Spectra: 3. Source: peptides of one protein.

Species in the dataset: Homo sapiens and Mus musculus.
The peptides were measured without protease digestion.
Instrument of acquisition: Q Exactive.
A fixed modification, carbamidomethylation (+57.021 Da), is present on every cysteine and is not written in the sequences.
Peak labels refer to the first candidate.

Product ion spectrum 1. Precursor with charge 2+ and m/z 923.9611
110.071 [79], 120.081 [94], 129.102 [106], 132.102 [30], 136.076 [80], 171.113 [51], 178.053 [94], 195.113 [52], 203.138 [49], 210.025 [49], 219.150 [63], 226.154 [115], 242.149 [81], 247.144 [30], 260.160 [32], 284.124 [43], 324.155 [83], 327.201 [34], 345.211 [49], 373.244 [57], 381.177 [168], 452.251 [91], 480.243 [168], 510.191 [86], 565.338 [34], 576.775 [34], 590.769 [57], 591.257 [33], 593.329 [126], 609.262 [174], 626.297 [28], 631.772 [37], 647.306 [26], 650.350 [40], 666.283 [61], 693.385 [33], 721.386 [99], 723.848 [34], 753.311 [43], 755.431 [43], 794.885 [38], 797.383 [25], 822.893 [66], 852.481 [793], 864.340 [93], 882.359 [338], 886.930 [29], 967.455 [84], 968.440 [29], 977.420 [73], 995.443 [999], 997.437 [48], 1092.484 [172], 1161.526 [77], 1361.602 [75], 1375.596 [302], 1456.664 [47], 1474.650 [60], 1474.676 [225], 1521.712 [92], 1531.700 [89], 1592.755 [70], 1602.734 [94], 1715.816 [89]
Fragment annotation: 132.102 [y_1 +L], 203.138 [y_2 +A], 260.160 [y_3 +G], 373.244 [y_4 +L], 755.431 [y_8], 852.481 [y_9 +P], 510.191 [b_5], 609.262 [b_6 +V], 666.283 [b_7 +G], 753.311 [b_8 +S], 882.359 [b_9 +E], 995.443 [b_10 +L], 1092.484 [b_11 +P], 1375.596 [b_14 +PEG], 1474.676 [b_15 +V], 822.893 [b_17(2+) +LG], 1715.816 [b_18 +A], 242.149 [y_3-18], 591.257 [b_6-18], 864.340 [b_9-18], 977.420 [b_10-18], 1456.664 [b_15-18], 171.113 [internal LG], 195.113 [internal PP], 284.124 [internal PEG], 324.155 [internal PPE], 327.201 [internal GVLG], 381.177 [internal PPEG], 480.243 [internal PPEGV], 593.329 [internal PPEGVL], 110.071 [H immonium]
Suggested sequence: AADHDVGSELPPEGVLGAL 0.99

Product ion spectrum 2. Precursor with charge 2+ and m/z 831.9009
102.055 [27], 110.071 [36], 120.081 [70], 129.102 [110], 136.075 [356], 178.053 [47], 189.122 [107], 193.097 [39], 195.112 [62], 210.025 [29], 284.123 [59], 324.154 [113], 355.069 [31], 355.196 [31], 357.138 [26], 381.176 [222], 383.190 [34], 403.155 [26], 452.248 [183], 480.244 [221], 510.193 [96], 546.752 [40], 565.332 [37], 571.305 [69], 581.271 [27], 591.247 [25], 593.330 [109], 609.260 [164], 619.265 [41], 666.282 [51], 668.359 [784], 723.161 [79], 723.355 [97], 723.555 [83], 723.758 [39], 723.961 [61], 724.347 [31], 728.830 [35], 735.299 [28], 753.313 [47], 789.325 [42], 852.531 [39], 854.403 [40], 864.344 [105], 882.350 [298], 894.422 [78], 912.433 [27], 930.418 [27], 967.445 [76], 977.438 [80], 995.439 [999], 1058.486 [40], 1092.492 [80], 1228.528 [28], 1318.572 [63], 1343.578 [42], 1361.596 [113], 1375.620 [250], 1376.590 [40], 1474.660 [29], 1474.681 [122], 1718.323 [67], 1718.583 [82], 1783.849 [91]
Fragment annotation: 189.122 [y_2 +LG], 571.305 [y_6], 668.359 [y_7 +P], 510.193 [b_5], 609.260 [b_6 +V], 666.282 [b_7 +G], 753.313 [b_8 +S], 882.350 [b_9 +E], 995.439 [b_10 +L], 1092.492 [b_11 +P], 546.752 [b_11(2+)], 1375.620 [b_14 +PEG], 1474.681 [b_15 +V], 591.247 [b_6-18], 735.299 [b_8-18], 864.344 [b_9-18], 977.438 [b_10-18], 728.830 [b_15-18(2+)], 967.445 [a_10], 195.112 [internal PP], 284.123 [internal PEG], 324.154 [internal PPE], 381.176 [internal PPEG], 383.190 [internal PEGV], 480.244 [internal PPEGV], 593.330 [internal PPEGVL], 102.055 [E immonium], 110.071 [H immonium]
Suggested sequence: AADHDVGSELPPEGVLG 0.99

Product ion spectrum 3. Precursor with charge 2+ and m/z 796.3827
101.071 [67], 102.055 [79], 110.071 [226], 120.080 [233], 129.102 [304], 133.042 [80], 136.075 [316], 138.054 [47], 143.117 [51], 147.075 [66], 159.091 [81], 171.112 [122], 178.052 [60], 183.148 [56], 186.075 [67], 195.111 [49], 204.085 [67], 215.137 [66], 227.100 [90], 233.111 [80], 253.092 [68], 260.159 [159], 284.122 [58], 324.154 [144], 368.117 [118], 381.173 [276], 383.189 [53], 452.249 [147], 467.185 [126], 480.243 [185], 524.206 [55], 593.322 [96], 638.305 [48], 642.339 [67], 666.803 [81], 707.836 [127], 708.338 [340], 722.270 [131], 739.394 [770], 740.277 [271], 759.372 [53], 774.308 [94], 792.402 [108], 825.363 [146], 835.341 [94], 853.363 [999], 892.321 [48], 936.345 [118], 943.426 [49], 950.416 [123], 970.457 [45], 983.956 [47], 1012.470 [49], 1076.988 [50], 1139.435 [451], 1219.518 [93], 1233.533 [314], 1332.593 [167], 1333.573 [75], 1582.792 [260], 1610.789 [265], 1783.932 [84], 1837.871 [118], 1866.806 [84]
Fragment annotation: 147.075 [y_2 +GA], 260.159 [y_3 +L], 642.339 [y_7], 739.394 [y_8 +P], 253.092 [b_2 +DH], 368.117 [b_3 +D], 467.185 [b_4 +V], 524.206 [b_5 +G], 740.277 [b_7 +SE], 853.363 [b_8 +L], 950.416 [b_9 +P], 1233.533 [b_12 +PEG], 1332.593 [b_13 +V], 666.803 [b_13(2+)], 722.270 [b_7-18], 825.363 [a_8], 284.122 [internal PEG], 324.154 [internal PPE], 381.173 [internal PPEG], 383.189 [internal PEGV], 480.243 [internal PPEGV], 593.322 [internal PPEGVL], 102.055 [E immonium], 110.071 [H immonium]
Suggested sequence: DHDVGSELPPEGVLGA 0.99

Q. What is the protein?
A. ProSAAS (PCSK1N, Q9UHG2, Homo sapiens).

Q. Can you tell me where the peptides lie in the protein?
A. AADHDVGSELPPEGVLG (221-237), AADHDVGSELPPEGVLGAL (221-239), DHDVGSELPPEGVLGA (223-238).

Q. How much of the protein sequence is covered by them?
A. 19 of 260 residues covered (7%).